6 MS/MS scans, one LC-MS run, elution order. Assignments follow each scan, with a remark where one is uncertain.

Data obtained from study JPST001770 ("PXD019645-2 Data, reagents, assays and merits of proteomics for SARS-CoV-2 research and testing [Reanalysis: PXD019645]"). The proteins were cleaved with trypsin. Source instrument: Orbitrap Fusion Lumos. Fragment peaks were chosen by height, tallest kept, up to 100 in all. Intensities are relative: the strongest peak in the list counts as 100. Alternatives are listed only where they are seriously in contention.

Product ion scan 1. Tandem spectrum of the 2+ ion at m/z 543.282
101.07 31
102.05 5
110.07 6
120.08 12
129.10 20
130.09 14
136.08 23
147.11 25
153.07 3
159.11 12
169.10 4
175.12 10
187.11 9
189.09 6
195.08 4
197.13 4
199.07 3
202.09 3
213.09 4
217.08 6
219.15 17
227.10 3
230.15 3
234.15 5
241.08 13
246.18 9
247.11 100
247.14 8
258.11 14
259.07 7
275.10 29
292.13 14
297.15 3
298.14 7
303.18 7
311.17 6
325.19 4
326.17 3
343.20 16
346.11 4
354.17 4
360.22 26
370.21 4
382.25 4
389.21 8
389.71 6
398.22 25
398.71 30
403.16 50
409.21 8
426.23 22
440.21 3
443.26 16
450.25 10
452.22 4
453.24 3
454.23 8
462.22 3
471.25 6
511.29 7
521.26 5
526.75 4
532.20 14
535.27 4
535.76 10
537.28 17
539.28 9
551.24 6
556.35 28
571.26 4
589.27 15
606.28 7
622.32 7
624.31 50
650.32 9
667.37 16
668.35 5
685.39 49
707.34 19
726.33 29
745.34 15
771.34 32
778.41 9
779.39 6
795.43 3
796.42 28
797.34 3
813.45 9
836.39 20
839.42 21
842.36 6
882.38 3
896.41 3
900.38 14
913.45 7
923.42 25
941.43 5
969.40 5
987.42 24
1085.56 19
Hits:
#1 FVIHHSMSK, 0.90
Monoisotopic mass: 1084.5488 Da; Explained intensity: 18%; Bonds covered: 6 of 8; Neutral mass: 1084.549 Da
Annotated peaks:
110.07,imm H
120.08,imm F
129.10,y1-H2O
130.09,y1-NH3
147.11,y1
219.15,a2
234.15,y2
247.14,b2
360.22,b3
452.22,y4
571.26,y5-H2O
589.27,y5
726.33,y6
839.42,y7
1085.56,precursor
Apparently also in the isolation window: VSEM[Oxidation]SSFQR [z=2] - y1 175.12, b2 187.11, y2 303.18, y3 450.25, y4 537.28, y5 624.31, y6 771.34, y7 900.38, y8 987.42

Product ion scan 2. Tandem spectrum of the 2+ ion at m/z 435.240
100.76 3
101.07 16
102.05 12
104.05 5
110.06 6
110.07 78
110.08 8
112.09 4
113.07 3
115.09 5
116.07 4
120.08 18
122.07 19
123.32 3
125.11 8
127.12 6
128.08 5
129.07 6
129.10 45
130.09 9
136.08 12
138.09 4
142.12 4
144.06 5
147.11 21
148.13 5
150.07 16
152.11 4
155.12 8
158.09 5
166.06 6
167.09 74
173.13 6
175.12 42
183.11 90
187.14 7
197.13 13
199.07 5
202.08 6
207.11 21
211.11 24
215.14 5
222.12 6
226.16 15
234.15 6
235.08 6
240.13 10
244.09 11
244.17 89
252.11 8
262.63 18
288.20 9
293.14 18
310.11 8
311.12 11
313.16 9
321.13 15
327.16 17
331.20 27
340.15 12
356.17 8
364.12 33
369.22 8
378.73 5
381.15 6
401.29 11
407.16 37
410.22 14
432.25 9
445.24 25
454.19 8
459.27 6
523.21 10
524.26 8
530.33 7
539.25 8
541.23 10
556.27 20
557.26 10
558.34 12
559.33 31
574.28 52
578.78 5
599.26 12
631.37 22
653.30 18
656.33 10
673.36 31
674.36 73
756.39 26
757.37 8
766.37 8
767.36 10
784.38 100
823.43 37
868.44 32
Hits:
#1 [Gln->pyro-Glu]-QVEEILR, 0.75
#2 another sequence or form, 0.25
Neutral mass: 868.465 Da
Annotated peaks:
101.07,imm Q
102.05,imm E
112.09,imm R-NH3
158.09,y1-NH3
175.12,y1
183.11,a2
211.11,b2
288.20,y2
340.15,b3
401.29,y3
530.33,y4

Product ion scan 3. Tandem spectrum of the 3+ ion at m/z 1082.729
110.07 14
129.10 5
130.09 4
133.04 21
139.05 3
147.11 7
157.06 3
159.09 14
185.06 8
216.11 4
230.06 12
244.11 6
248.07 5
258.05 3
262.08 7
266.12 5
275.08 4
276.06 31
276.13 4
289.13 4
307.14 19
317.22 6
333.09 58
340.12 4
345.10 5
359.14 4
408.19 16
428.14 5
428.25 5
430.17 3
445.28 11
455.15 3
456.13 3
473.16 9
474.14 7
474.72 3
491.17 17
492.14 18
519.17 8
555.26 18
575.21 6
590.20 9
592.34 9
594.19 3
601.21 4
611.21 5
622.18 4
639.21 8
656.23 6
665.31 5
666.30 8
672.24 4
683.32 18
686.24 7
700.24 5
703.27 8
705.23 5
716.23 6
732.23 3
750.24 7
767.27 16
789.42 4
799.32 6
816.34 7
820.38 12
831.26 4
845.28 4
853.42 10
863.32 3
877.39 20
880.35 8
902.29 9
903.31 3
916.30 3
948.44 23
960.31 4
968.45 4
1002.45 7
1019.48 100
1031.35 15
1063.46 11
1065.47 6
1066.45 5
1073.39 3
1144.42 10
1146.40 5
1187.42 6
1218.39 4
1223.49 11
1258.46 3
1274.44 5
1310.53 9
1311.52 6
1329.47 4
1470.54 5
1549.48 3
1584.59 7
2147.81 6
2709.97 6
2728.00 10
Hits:
#1 C[Carbamidomethyl]DGWADC[Carbamidomethyl]TDHSDELNC[Carbamidomethyl]SC[Carbamidomethyl]DAGHQFTC[Carbamidomethyl]K, 0.99
Monoisotopic mass: 3245.1638 Da; Explained intensity: 53%; Bonds covered: 19 of 26; Neutral mass: 3245.165 Da
Annotated peaks:
110.07,imm H
129.10,y1-H2O
130.09,y1-NH3
133.04,a1
147.11,y1
159.09,imm W
216.11,internal GW-CO
244.11,internal GW
248.07,a2
258.05,b2-H2O
262.08,internal C[Carbamidomethyl]T
266.12,internal HQ
275.08,internal NC[Carbamidomethyl]
276.06,b2
276.13,internal QF
289.13,y2-H2O
307.14,y2
333.09,b3
340.12,internal DHS
359.14,internal DGW
408.19,y3
430.17,internal DGWA
455.15,internal DHSD
474.72,y8 2+
491.17,a4
492.14,internal DC[Carbamidomethyl]TD
519.17,b4
555.26,y4
590.20,b5
665.31,y5-H2O
666.30,y5-NH3
683.32,y5
705.23,b6
820.38,y6
877.39,y7
948.44,y8
960.31,b16-NH3 2+
1063.46,y9
1218.39,b10
1223.49,y10
1310.53,y11
1549.48,b13
1584.59,y13
2147.81,y18-H2O
2709.97,y23-H2O
2728.00,y23

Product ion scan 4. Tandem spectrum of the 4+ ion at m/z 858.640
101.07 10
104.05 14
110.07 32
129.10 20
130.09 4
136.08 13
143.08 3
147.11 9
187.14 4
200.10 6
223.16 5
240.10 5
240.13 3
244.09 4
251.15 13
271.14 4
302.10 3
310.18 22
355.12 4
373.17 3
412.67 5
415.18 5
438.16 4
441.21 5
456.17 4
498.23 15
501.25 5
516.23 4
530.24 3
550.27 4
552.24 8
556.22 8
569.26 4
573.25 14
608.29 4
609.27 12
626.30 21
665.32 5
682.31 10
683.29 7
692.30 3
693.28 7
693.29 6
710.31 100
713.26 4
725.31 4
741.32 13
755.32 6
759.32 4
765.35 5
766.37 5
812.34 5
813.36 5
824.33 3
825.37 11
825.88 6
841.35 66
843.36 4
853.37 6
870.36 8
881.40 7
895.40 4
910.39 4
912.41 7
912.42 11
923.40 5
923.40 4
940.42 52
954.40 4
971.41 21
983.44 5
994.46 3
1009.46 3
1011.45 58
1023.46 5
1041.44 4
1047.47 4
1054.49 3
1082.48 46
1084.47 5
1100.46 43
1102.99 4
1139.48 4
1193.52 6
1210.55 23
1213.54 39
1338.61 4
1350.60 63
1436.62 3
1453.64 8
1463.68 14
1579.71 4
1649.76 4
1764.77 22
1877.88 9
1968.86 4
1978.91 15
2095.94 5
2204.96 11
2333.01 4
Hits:
#1 KEDAEHMVAAQQDTLDADIHIETEDQGMYK, 0.99
Monoisotopic mass: 3430.5293 Da; Explained intensity: 84%; Bonds covered: 25 of 29; Neutral mass: 3430.531 Da
Annotated peaks:
101.07,imm Q
104.05,imm M
110.07,imm H
129.10,y1-H2O
130.09,y1-NH3
136.08,imm Y
143.08,internal AA
147.11,y1
200.10,internal AQ
223.16,internal IH-CO
240.13,b2-H2O
244.09,internal QD
251.15,internal IH
271.14,internal AAQ
302.10,internal DAD
310.18,y2
373.17,b3
412.67,b7-NH3 2+
415.18,internal LDAD
441.21,y3
498.23,y4
556.22,b5-NH3
573.25,b5
609.27,y5-NH3
626.30,y5
682.31,a6
692.30,b6-H2O
693.28,b6-NH3
710.31,b6
741.32,y6
813.36,a7
824.33,b7-NH3
825.37,y14 2+
825.88,b15-NH3 2+
841.35,b7
870.36,y7
912.42,a8
923.40,b8-NH3
940.42,b8
971.41,y8
1011.45,b9
1047.47,y18 2+
1054.49,a10
1082.48,b10
1100.46,y9
1102.99,y19-NH3 2+
1193.52,b11-NH3
1210.55,b11
1213.54,y10
1338.61,b12
1350.60,y11
1436.62,b13-NH3
1453.64,b13
1463.68,y12
1649.76,y14
1764.77,y15
1877.88,y16
1968.86,b18
1978.91,y17
2204.96,y19-NH3
2333.01,y20-NH3

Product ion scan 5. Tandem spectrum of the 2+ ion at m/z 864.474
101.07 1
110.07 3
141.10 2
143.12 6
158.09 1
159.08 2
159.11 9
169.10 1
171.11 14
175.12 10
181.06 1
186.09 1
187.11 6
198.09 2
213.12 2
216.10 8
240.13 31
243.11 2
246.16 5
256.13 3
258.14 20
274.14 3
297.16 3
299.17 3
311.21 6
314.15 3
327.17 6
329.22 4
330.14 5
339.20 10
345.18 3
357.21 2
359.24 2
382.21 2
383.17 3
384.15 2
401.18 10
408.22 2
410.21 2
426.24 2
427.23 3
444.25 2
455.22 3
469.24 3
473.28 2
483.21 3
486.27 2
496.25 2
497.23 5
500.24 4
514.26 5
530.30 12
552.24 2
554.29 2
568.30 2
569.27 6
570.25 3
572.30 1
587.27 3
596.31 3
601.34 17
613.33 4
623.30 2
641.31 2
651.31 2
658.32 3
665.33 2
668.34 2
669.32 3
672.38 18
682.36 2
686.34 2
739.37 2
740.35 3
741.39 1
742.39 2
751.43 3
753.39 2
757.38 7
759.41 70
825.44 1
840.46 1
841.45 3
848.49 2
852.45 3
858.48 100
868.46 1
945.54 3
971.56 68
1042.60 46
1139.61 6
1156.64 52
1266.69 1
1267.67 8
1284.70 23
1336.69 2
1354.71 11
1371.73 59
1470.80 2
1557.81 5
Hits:
#1 VASVSQNAIVSAAGNIAR, 0.99
Monoisotopic mass: 1726.9326 Da; Explained intensity: 85%; Bonds covered: 16 of 17; Neutral mass: 1726.933 Da
Annotated peaks:
101.07,imm Q
143.12,a2
158.09,y1-NH3
159.08,internal AS
159.11,internal SV-CO
169.10,internal SV-H2O
171.11,b2
175.12,y1
186.09,internal NA
187.11,internal SV
198.09,internal SQ-H2O
216.10,internal SQ
240.13,b3-H2O
243.11,internal QN
246.16,y2
256.13,internal SVS-H2O
258.14,b3
274.14,internal SVS
299.17,internal NAI
314.15,internal QNA
329.22,a4
330.14,internal SQN
339.20,b4-H2O
345.18,internal ASVS
357.21,b4
359.24,y3
401.18,internal SQNA
426.24,b5-H2O
444.25,b5
473.28,y4
530.30,y5
554.29,b6-H2O
572.30,b6
601.34,y6
668.34,b7-H2O
669.32,b7-NH3
672.38,y7
686.34,b7
739.37,b8-H2O
740.35,b8-NH3
741.39,y8-H2O
742.39,y8-NH3
757.38,b8
759.41,y8
840.46,y9-H2O
841.45,y9-NH3
858.48,y9
971.56,y10
1042.60,y11
1139.61,y12-NH3
1156.64,y12
1266.69,y13-H2O
1267.67,y13-NH3
1284.70,y13
1354.71,y14-NH3
1371.73,y14
1470.80,y15

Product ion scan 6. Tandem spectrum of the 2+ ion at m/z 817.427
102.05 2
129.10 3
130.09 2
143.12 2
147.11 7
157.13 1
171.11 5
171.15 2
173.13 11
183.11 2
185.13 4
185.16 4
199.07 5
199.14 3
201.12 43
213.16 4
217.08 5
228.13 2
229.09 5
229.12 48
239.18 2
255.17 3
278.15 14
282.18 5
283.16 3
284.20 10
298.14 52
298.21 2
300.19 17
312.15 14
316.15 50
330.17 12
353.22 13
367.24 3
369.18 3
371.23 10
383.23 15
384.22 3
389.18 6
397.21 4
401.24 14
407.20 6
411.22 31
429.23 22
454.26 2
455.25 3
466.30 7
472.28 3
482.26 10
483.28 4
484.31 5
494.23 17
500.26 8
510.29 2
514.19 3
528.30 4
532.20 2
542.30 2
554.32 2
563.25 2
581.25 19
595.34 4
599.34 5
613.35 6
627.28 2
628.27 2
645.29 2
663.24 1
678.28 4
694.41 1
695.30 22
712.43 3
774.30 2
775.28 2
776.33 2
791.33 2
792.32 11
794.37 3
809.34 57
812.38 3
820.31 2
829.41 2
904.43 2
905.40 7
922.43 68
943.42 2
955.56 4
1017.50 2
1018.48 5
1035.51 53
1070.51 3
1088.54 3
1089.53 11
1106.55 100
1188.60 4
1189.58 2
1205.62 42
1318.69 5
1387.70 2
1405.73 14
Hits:
#1 VESLVALLNNSSEMK, 0.99
Monoisotopic mass: 1632.8393 Da; Explained intensity: 85%; Bonds covered: 13 of 14; Neutral mass: 1632.839 Da
Annotated peaks:
102.05,imm E
129.10,y1-H2O
130.09,y1-NH3
143.12,internal VA-CO
147.11,y1
157.13,internal AL-CO
171.11,internal VA
185.13,internal AL
185.16,internal LV-CO
199.07,internal ES-H2O
201.12,a2
213.16,internal LV
217.08,internal ES
228.13,internal LN
229.09,internal NN
229.12,b2
278.15,y2
282.18,internal SLV-H2O
284.20,internal LVA
298.14,b3-H2O
298.21,internal ALL
300.19,internal SLV
312.15,internal ESL-H2O
316.15,b3
330.17,internal ESL
371.23,internal SLVA
389.18,y3-H2O
401.24,a4
407.20,y3
411.22,b4-H2O
429.23,b4
494.23,y4
510.29,b5-H2O
528.30,b5
563.25,y5-H2O
581.25,y5
599.34,b6
678.28,y6-NH3
694.41,b7-H2O
695.30,y6
712.43,b7
791.33,y7-H2O
792.32,y7-NH3
809.34,y7
904.43,y8-H2O
905.40,y8-NH3
922.43,y8
1017.50,y9-H2O
1018.48,y9-NH3
1035.51,y9
1088.54,y10-H2O
1089.53,y10-NH3
1106.55,y10
1188.60,y11-NH3
1205.62,y11
1318.69,y12
1405.73,y13